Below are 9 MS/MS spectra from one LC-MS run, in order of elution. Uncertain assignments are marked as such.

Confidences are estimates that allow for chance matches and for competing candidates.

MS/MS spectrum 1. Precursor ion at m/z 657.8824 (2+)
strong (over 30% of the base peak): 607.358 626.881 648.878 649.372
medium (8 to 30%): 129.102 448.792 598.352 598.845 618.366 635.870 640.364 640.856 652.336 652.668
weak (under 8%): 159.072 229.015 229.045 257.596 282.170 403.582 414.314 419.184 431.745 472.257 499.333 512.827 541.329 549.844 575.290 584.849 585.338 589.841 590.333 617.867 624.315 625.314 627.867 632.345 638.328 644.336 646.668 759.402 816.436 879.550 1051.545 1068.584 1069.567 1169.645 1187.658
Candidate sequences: not identified

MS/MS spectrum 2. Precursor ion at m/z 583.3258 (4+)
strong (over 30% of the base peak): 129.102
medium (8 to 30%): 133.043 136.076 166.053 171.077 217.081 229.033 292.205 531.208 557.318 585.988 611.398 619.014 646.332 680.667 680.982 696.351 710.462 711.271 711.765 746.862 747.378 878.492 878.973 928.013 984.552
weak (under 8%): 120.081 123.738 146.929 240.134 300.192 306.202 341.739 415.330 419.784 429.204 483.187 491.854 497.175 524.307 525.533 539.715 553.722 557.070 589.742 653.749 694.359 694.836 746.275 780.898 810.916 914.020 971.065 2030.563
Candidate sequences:
1) KRNIVVKTVEMRDGEVIKES [strong, 90%]
Error: -2.0 ppm
Source protein: Glial fibrillary acidic protein (GFAP, P14136)
Peak identities:
mz,ion
217.081,y(2)-H2O
306.202,b(5)^2
419.784,b(7)^2
585.988,b(15)^3
611.398,b(5)
619.014,b(16)^3
696.351,y(12)^2
710.462,b(6)
746.862,y(13)^2
810.916,y(14)^2
878.492,b(15)^2
928.013,b(16)^2
984.552,b(17)^2

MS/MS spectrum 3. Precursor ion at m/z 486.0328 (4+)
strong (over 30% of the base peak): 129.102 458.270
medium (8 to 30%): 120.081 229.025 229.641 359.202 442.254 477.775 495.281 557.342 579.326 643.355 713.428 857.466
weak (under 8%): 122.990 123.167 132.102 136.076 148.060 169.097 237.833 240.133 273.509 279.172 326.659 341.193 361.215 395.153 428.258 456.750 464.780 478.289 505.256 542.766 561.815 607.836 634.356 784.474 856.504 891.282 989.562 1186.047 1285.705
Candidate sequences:
1) KKTTTLSGTAPAAGVVPSRV [strong, 90%]
Error: -1.7 ppm
Source protein: Microtubule-associated protein 4 (MAP4, P27816)
Peak identities:
mz,ion
129.102,b(2)^2
169.097,AP internal
229.641,y(4)^2
240.133,APA internal
279.172,y(5)^2
341.193,PSR internal
361.215,y(3)
428.258,y(9)^2
458.270,y(4)
495.281,b(10)^2
557.342,y(5)
579.326,b(12)^2
634.356,b(14)-H2O^2
643.355,b(14)^2
713.428,y(7)
784.474,y(8)
989.562,b(10)
1285.705,b(14)

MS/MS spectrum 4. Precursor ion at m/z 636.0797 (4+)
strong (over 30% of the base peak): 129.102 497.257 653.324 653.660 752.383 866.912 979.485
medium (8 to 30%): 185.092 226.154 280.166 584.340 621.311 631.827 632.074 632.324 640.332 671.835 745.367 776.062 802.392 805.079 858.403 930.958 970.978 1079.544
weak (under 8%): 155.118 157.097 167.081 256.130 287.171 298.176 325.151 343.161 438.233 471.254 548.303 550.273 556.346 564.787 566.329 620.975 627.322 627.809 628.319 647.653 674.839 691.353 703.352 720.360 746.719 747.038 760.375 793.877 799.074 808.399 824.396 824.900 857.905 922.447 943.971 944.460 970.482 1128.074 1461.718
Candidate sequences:
1) KSAPSIPKENFSC[Carbamidomethyl]LTRLDHNRA [very strong, 99%]
Error: -0.8 ppm
Source protein: Malate dehydrogenase, cytoplasmic (MDH1, P40925)
Peak identities:
mz,ion
157.097,PS-CO internal
167.081,PS-H2O internal
185.092,PS internal
226.154,PK internal
256.130,SAP internal
280.166,PSI-H2O internal
287.171,b(3)
298.176,PSI internal
343.161,SAPS internal
471.254,b(5)
497.257,y(4)
548.303,y(9)^2
556.346,a(6)
566.329,b(6)-H2O
584.340,b(6)
620.975,y(15)^3
621.311,y(15)^3+i
628.319,y(10)^2
631.827,parent-NH3^4
632.074,parent-NH3^4+i
632.324,parent-NH3^4+2i
653.324,y(16)^3
653.660,y(16)^3+i
671.835,y(11)^2
745.367,y(12)^2
752.383,y(19)^3
776.062,y(20)^3
793.877,y(13)-NH3^2
802.392,y(13)^2
805.079,y(21)^3
857.905,y(14)-H2O^2
858.403,y(14)-NH3^2
866.912,y(14)^2
922.447,y(15)-NH3^2
930.958,y(15)^2
970.482,y(16)-H2O^2
970.978,y(16)-NH3^2
979.485,y(16)^2
1079.544,y(18)^2
1128.074,y(19)^2

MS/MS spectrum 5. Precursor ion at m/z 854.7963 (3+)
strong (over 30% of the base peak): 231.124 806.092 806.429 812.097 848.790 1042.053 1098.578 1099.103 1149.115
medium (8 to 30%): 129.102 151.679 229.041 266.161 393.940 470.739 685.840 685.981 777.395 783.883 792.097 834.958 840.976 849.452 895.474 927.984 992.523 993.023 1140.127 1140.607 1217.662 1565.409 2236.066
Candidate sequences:
1) KHTLVEADIGIQAERVRGVNASAQ [strong, 90%]
Error: -0.1 ppm
Source protein: Spectrin beta chain, non-erythrocytic 1 (SPTBN1, Q01082)
Peak identities:
mz,ion
266.161,b(2)
812.097,y(23)^3
834.958,y(16)^2
848.790,parent-H2O^3
927.984,y(18)^2
992.523,y(19)^2
993.023,y(19)^2+i
1042.053,y(20)^2
1098.578,y(21)^2
1140.127,y(22)-H2O^2
1140.607,y(22)-NH3^2
1149.115,y(22)^2
1217.662,y(23)^2

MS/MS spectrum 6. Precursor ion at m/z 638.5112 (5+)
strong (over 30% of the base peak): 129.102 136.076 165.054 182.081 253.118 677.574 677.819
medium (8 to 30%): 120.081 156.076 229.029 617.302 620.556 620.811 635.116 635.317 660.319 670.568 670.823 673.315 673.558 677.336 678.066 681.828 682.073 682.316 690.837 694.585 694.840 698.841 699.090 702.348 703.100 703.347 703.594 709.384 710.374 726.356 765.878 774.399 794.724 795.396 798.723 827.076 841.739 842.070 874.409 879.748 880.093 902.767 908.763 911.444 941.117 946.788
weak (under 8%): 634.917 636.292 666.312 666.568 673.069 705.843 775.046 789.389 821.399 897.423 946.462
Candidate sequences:
1) KGDYHRYLAEFATGNDRKEAAENSLVAY [strong, 90%]
Error: -4.0 ppm
Source protein: 14-3-3 protein epsilon (YWHAE, P62258)
Peak identities:
mz,ion
120.081,F immonium
136.076,Y immonium
182.081,y(1)
253.118,y(2)
617.302,b(10)^2
634.917,parent-H2O^5
635.116,parent-H2O^5+i
635.317,parent-H2O^5+2i
681.828,b(11)-H2O^2
690.837,b(11)^2
726.356,b(12)^2
775.046,b(20)^3
798.723,b(21)^3
841.739,b(22)^3
842.070,b(22)^3+i
879.748,b(23)^3
908.763,b(24)^3
946.462,b(25)^3
946.788,b(25)^3+i

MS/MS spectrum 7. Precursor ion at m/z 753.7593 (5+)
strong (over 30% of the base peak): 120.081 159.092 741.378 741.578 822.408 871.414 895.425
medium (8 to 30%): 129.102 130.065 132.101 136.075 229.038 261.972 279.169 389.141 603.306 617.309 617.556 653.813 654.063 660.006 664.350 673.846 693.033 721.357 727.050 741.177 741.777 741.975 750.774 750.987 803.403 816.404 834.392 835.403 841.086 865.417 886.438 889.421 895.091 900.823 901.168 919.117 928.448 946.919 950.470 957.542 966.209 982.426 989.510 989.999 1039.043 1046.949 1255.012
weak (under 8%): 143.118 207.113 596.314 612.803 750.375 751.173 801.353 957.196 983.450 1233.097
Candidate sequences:
1) KADRAGVLAGHDNRVSC[Carbamidomethyl]LGVTDDGM[Oxidation]AVATGSWDSFL [strong, 90%]
Error: -2.2 ppm
Source protein: Guanine nucleotide-binding protein G(I)/G(S)/G(T) subunit beta-1 (GNB1, P62873)
Peak identities:
mz,ion
120.081,F immonium
132.101,y(1)
159.092,W immonium
279.169,y(2)
596.314,b(12)^2
603.306,b(17)^3
660.006,b(19)^3
693.033,b(20)^3
803.403,b(23)^3
822.408,b(24)^3
871.414,b(25)^3
895.091,b(26)^3
895.425,b(26)^3+i
983.450,y(9)
989.510,b(19)^2
1039.043,b(20)^2
1233.097,b(24)^2

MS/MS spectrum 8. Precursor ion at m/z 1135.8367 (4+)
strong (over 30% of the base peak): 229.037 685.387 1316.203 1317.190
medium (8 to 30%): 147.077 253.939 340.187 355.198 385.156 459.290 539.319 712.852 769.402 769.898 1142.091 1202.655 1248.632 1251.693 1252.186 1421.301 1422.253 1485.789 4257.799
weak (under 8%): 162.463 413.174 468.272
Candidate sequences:
1) KAFERC[Carbamidomethyl]SEGVFLLTTTPRPVIVEPLEQLDDEDGLPEKLAQ [weak, 60%]
2) none of these [weak, 40%]
Peak identities:
mz,ion
147.077,y(1)
340.187,EPL internal
355.198,PEK internal
459.290,y(4)
539.319,PEKLA internal
685.387,y(6)
712.852,b(12)^2
769.402,b(13)^2
769.898,b(13)^2+i
1251.693,b(22)^2
1252.186,b(22)^2+i
1316.203,b(23)^2
1485.789,b(26)^2

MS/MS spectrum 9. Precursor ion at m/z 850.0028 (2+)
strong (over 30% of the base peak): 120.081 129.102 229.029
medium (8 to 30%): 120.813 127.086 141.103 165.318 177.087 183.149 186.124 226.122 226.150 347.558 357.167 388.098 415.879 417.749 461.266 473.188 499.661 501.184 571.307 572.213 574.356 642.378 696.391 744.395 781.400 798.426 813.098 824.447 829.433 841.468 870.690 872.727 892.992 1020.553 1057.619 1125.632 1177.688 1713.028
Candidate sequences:
1) KSVDLVIQELINTVK [weak, 60%]
2) none of these [weak, 40%]
Peak identities:
mz,ion
129.102,y(1)-H2O
461.266,y(4)
574.356,y(5)
642.378,b(6)
1057.619,y(9)
1125.632,b(10)

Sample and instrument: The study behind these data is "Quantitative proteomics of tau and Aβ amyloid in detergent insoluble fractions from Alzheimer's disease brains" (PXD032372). The origin of the sample is Homo sapiens. 1% sarkosyl extraction of frontal cortex, 100,000g pellet, trypsin or Lys-N digestion, stable isotope labelled standards, label-free LC-MS/MS on Orbitrap. Sample conditions: material: frontal cortex; clinical group: Alzheimer's disease. The peptides result from digestion with Lys-N. Instrument: Orbitrap Eclipse; fragmentation: HCD.